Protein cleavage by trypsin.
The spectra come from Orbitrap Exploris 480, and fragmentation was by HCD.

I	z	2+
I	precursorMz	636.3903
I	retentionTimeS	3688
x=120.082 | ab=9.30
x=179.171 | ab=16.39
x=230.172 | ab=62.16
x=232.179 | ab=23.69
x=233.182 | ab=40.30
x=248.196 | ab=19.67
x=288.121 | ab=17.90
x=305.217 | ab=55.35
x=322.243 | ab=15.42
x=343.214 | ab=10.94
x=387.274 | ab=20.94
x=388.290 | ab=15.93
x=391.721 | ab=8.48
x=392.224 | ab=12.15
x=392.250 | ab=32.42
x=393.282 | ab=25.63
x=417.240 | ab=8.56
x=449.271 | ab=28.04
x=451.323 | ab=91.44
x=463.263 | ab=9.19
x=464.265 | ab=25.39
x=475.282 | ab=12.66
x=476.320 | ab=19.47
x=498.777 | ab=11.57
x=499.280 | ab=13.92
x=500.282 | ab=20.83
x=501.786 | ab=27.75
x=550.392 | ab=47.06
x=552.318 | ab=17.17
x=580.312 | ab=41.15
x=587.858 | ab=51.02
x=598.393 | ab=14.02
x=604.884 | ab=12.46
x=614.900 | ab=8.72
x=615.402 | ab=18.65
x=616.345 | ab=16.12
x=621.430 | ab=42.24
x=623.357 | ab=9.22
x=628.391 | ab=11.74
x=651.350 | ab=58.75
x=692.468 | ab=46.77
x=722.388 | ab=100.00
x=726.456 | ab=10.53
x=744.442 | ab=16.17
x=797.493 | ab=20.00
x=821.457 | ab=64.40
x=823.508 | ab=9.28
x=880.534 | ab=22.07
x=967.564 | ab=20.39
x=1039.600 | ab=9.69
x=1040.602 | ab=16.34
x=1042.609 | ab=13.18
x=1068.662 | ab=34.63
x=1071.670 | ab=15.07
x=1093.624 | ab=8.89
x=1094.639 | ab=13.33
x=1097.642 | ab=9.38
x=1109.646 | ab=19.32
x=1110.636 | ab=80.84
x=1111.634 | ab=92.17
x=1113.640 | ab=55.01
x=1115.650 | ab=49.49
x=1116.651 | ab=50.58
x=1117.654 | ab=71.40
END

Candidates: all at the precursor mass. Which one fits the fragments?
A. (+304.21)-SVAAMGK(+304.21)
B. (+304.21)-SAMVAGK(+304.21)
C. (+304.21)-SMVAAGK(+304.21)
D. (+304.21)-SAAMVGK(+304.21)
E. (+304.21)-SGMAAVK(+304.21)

E - (+304.21)-SGMAAVK(+304.21). The b and y ions that match come to 4 for A, 4 for B, 4 for C, 4 for D and 12 for E.

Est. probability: 99%
Identified fragments:
451.323	y1+ +K(+304.21)
550.392	y2+ +V
621.430	y3+ +A
692.468	y4+ +A
823.508	y5+ +M
880.534	y6+ +G
392.250	b1+ +(+304.21)-S
449.271	b2+ +G
580.312	b3+ +M
651.350	b4+ +A
722.388	b5+ +A
821.457	b6+ +V
552.318	a3+
623.357	a4+
305.217	whole tag